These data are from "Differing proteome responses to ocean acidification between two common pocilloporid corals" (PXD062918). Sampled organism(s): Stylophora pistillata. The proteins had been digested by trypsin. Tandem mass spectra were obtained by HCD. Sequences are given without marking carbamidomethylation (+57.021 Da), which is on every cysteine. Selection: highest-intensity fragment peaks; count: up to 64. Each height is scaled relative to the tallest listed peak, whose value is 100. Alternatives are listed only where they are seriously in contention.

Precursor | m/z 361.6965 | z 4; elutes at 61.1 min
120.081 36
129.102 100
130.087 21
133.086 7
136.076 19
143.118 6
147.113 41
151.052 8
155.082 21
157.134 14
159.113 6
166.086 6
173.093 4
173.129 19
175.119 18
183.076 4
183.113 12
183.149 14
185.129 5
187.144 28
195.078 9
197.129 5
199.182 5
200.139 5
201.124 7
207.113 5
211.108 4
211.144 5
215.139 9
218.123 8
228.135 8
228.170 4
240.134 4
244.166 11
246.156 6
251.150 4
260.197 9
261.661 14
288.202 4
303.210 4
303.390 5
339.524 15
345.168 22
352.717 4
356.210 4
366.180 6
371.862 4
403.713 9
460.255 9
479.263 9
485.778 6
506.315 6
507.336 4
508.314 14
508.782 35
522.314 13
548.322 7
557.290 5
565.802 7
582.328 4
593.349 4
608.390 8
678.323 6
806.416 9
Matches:
* EALNPIKQDCKK | confident
PTMs: only the fixed ones; Elemental formula: C61H106N18O20S; Calculated monoisotopic mass: 1442.7551 Da; Mass error: +1.2 ppm; Cleavages seen: 7 of 11; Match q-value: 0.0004; Protein match: Inorganic pyrophosphatase (Nurf-38, A0A2B4S405); Measured neutral mass: 1442.757 Da
Ion assignments: y1 +K (147.113); y3^2 +CK (218.123); y5 +QD (678.323); y6 +K (806.416); y6^2 (403.713); y7^2 +I (460.255); y8^2 +P (508.782); y8^3 (339.524); y9^2 +N (565.802); y1-H2O (129.102); y1-NH3 (130.087); y9-NH3^2 (557.290); b2-H2O (183.076); a2 (173.093); int(PIKQD) (582.328)